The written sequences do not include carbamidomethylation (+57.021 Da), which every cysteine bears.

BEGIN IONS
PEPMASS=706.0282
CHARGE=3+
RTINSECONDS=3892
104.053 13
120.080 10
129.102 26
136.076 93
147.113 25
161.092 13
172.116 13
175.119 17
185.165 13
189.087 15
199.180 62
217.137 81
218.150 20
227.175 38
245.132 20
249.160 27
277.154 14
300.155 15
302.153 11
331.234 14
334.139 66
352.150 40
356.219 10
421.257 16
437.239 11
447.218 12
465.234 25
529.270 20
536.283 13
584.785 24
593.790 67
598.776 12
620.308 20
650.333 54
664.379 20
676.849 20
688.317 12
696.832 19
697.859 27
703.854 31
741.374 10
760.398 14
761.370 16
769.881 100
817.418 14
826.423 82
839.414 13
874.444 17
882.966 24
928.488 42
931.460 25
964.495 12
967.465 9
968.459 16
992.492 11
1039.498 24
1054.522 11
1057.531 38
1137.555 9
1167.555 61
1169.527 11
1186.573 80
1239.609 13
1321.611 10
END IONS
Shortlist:
#1 STYIIGEIGQNHNGSVDIAK (firm)
PTMs: none | Elemental formula: C91H146N26O32 | Calculated mass: 2115.0596 Da | Mass error: +1.5 ppm | Bonds covered: 11 of 19 | Observed mass: 2115.063 Da | Order not shown by the fragments: S1-T2, G9-Q10, N11-D17
Peaks accounted for: y15^2 769.881, immonium Y 136.076, y16^2 826.423, b3-18 334.139, b3 352.150, y1-18 129.102, b4 465.234, y1 147.113, y17^2 882.966, y13^2 676.849, y2 218.150, y12^2 620.308, y17-17^2 874.444, y15-17^2 761.370, int(IGE) 300.155, b2 189.087, y16-18^2 817.418, y3 331.234, a2 161.092, y12 1239.609, y18^2 964.495, a4 437.239, y10 1054.522, y14^2 741.374
Probably mixed in: LLEETYKDFVR [z=2] - y1 175.119, b2 227.175, b3 356.219, y3 421.257, y4 536.283, y5 664.379, y7 928.488, b8 992.492, y8 1057.531, y9 1186.573

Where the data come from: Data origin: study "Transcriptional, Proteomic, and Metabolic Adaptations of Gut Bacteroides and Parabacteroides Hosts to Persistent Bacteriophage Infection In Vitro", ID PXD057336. The proteins had been digested by trypsin. The instrument in this experiment was Orbitrap Exploris 480; ions were fragmented by HCD.